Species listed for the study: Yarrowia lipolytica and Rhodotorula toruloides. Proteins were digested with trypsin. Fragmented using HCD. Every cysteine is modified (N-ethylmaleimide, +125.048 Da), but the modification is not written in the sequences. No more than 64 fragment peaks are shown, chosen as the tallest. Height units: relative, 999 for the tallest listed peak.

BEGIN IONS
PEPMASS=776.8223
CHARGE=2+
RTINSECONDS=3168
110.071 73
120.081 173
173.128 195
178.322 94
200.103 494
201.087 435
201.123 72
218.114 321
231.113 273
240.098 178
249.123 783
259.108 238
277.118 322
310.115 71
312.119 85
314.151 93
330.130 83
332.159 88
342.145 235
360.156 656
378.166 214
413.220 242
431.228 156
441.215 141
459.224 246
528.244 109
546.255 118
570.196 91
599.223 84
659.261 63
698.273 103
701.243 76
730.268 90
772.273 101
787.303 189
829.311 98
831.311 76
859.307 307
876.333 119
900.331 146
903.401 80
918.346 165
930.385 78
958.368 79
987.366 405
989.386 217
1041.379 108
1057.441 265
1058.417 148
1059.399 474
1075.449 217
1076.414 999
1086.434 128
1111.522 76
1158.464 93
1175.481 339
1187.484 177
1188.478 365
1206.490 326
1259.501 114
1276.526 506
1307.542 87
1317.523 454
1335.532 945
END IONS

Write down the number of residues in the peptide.
It has 14 residues.

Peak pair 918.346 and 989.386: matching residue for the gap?
The spacing of 71.040 matches alanine (A), whose residue mass is 71.037.

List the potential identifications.
1) EFTVSAMHGDMEQA (confidence 99%)

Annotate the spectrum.
110.071: imm(H) | 120.081: imm(F) | 173.128: int TV-CO | 200.103: y2-H2O | 201.087: y2-NH3 | 201.123: int TV | 218.114: y2 | 249.123: a2 | 259.108: b2-H2O | 277.118: b2 | 310.115: int HGD | 330.130: y3-NH3 | 360.156: b3-H2O | 378.166: b3 | 459.224: b4-H2O | 546.255: b5-H2O | 659.261: b12-H2O(2+) | 787.303: y7 | 900.331: y8-H2O | 903.401: b8 | 918.346: y8 | 989.386: y9 | 1057.441: b10-H2O | 1075.449: b10 | 1076.414: y10 | 1158.464: y11-NH3 | 1175.481: y11 | 1188.478: b11-H2O | 1206.490: b11 | 1259.501: y12-NH3 | 1276.526: y12 | 1307.542: a12 | 1317.523: b12-H2O | 1335.532: b12